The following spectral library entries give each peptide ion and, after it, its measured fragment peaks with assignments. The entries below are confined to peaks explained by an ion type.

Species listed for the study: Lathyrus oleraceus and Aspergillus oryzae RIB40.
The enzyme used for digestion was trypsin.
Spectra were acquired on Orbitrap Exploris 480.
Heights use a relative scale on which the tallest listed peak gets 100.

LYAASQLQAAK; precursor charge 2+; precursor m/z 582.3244
129.10 6 y1-H2O
136.08 68 immonium Y
147.11 8 y1
249.16 100 a2
277.15 42 b2
348.19 21 b3
417.25 7 y4
530.33 10 y5
658.39 6 y6
745.42 27 y7
816.46 41 y8
887.49 87 y9
1050.56 18 y10
Chance of being right: 0.99

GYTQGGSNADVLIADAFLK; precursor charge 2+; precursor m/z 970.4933
120.08 19 immonium F
129.10 17 y1-H2O
136.08 34 immonium Y
147.11 14 y1
193.10 54 a2
199.18 66 internal-LI-CO
221.09 45 b2
227.17 45 internal-LI
230.11 44 internal-TQ
260.20 20 y2
304.13 22 b3-H2O
322.14 29 b3
400.18 26 internal-NADV
407.26 17 y3
478.31 22 y4
593.33 23 y5
664.37 83 y6
777.45 38 y7
890.54 56 y8
1104.64 47 y10
1175.66 37 y11
1289.73 29 y12
1376.75 21 y13
1377.75 23 y13 iso1
1433.77 32 y14
1473.77 13 y15-NH3
1490.79 100 y15
1601.82 12 y16-NH3
Chance of being right: 0.99

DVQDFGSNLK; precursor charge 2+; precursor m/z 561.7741
120.08 18 immonium F
129.10 5 y1-H2O
130.09 4 y1-NH3
147.11 7 y1
187.11 100 a2
215.10 17 b2
228.13 2 internal-VQ
244.09 12 internal-QD
259.10 3 internal-GSN
260.20 4 y2
333.18 6 y6++
343.16 4 b3
357.21 2 y3-NH3
372.19 2 internal-GSNL
374.24 5 y3
445.72 19 y8-H2O++
458.19 3 b4
461.28 7 y4
518.29 27 y5
665.36 24 y6
762.37 2 y7-H2O
763.37 2 y7-NH3
780.39 34 y7
890.44 5 y8-H2O
891.42 22 y8-NH3
908.45 19 y8
Chance of being right: 0.99

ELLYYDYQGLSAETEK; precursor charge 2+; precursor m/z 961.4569
129.10 5 y1-H2O
136.08 52 immonium Y
147.11 8 y1
215.14 47 a2
225.12 13 b2-H2O
243.13 100 b2
249.16 19 internal-LY-CO
277.16 12 internal-LY
292.13 6 internal-YQ
299.14 9 internal-YY-CO
327.14 5 internal-YY
338.21 20 b3-H2O
356.22 49 b3
377.21 14 y3
442.16 14 internal-YYD
491.29 10 a4
501.27 9 b4-H2O
506.25 9 y4
519.28 11 b4
555.25 8 internal-LYYD
577.28 14 y5
664.31 45 y6
834.42 48 y8
945.45 14 y9-NH3
1125.54 33 y10
1240.57 52 y11
1403.64 63 y12
1404.64 65 y12 iso1
1549.66 5 y13-NH3
1566.69 40 y13
1679.80 8 y14
Chance of being right: 0.99